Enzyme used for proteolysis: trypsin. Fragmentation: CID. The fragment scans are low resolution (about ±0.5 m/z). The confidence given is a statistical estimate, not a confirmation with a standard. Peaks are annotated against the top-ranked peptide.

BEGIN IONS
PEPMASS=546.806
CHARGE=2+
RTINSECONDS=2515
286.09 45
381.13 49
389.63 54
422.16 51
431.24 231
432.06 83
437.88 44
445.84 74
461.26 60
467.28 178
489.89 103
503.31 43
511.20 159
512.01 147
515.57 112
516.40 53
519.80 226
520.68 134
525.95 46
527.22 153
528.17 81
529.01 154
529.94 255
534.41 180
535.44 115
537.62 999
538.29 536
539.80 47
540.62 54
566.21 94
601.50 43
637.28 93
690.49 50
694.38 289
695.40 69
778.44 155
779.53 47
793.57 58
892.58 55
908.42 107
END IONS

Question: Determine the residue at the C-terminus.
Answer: Residue: arginine (R).

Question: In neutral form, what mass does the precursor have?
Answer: Taking the proton mass 1.00728 off the m/z and then multiplying by 2 gives 1091.597 Da.

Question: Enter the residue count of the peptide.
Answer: It has 10 residues.

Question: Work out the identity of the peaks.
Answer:
b4-H2O	381.13
y3	467.28
b6	527.22
prec-H2O(2+)	537.62
y4	566.21
y5	637.28
y6	694.38
y6 M+1	695.40
y8	908.42

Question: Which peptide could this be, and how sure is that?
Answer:
- IATLGAVYER, probability 0.99

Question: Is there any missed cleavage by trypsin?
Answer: The peptide contains none.

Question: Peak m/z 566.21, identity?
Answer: The peak at m/z 566.21 comes from y4, that is, the last 4 residues (VYER), charge 1+.

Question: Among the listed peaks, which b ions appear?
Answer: b6.

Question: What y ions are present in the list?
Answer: y3, y4, y5, y6 and y8.